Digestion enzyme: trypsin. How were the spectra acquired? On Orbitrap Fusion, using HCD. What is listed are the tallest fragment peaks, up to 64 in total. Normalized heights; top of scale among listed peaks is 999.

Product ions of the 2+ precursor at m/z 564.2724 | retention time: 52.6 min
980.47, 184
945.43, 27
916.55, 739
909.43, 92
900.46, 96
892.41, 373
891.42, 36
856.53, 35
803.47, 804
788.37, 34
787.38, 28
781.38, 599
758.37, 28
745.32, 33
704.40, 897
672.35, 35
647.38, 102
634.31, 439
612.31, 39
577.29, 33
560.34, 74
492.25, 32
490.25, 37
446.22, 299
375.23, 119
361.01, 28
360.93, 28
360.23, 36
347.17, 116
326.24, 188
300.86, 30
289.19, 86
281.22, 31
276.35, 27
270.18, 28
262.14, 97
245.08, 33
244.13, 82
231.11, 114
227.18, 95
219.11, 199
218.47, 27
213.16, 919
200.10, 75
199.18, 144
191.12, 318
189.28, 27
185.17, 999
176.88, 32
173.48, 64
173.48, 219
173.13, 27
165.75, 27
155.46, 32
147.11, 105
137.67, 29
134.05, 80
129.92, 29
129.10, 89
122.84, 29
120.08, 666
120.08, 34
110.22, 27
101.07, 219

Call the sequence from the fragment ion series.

Taking the precursor at m/z 564.2724 with its charge of 2+, we get a neutral mass of 1126.530 Da.

y fragments, read from the C-terminus, starting with one water and one proton (19.018):
y1 147.11: +128.09 = K
y2 262.14: +115.03 = D
y3 375.23: +113.09 = L/I
y4 490.25: +115.02 = D
y5 577.29: +87.04 = S
y6 634.31: +57.02 = G
y7 781.38: +147.07 = F
y8 909.43: +128.05 = Q
y9 980.47: +71.04 = A
Final y -> MH+: 147.07 = F

b ladder, starting at 1.007 for a proton, read from the N-terminus:
b2 219.11: +218.10 = a mass that would fit A + F
b3 347.17: +128.06 = Q

The assignment is FAQFGSDLDK, and calculation gives its mass as 1126.529 Da. The steps do not tell L from I, so the letters chosen there are not shown by the ladders.

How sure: 99%
Identified fragments:
y1 147.11
y2 262.14
y3 375.23
y4 490.25
y5 577.29
y6 634.31
y7 781.38
y8 909.43
y9 980.47
b2 219.11
b3 347.17
y1-H2O 129.10
y2-H2O 244.13
y8-H2O 891.42
y8-NH3 892.41
y8-H2O++ 446.22
a2 191.12
immonium Q 101.07
immonium F 120.08